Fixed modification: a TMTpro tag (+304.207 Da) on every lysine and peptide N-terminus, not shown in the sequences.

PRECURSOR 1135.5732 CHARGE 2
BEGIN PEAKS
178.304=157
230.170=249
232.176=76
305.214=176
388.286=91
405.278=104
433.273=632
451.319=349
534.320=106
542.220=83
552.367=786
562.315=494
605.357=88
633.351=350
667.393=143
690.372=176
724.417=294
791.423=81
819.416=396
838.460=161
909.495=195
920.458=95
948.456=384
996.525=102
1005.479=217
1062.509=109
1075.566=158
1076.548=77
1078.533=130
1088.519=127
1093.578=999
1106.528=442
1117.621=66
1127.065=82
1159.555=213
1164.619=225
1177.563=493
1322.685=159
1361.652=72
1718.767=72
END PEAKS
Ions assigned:
| m/z | ion |
|---|---|
| 451.319 | y1 +K |
| 552.367 | y2 +T |
| 667.393 | y3 +D |
| 724.417 | y4 +G |
| 838.460 | y5 +N |
| 909.495 | y6 +A |
| 996.525 | y7 +S |
| 1093.578 | y8 +P |
| 1164.619 | y9 +A |
| 1322.685 | y11 +GT |
| 433.273 | b1 +Q |
| 562.315 | b2 +E |
| 633.351 | b3 +A |
| 690.372 | b4 +G |
| 819.416 | b5 +E |
| 948.456 | b6 +E |
| 1005.479 | b7 +G |
| 1106.528 | b8 +T |
| 1177.563 | b9 +A |
| 1361.652 | b11 +PS |
| 1718.767 | b15 |
| 1075.566 | y8-H2O |
| 1076.548 | y8-NH3 |
| 1088.519 | b8-H2O |
| 1159.555 | b9-H2O |
| 405.278 | a1 |
| 534.320 | a2 |
| 605.357 | a3 |
| 791.423 | a5 |
| 920.458 | a6 |
| 1078.533 | a8 |
| 1127.065 | parent-NH3(2+) |
| 542.220 | internal PSANGD |
| 305.214 | intact tag |
Leading candidate: QEAGEEGTAPSANGDTK (0.99)
Modified residues: only the fixed ones; Elemental formula: C81[13C]14H154N22[15N]4O37; Theoretical neutral mass: 2269.1319 Da; Matched intensity: 92%; Cleavages seen: 16 of 16; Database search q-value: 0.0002; Protein: High mobility group nucleosome-binding domain-containing protein 3 (Hmgn3, Q9DCB1); Residues: 68-84; Organism: Mus musculus; Precursor neutral mass: 2269.132 Da; Residues the ladder does not order: none

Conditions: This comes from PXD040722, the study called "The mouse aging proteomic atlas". The sample was sourced from Mus musculus. The peptides come from proteins digested with trypsin. Mass spectrometer: Orbitrap Fusion Lumos.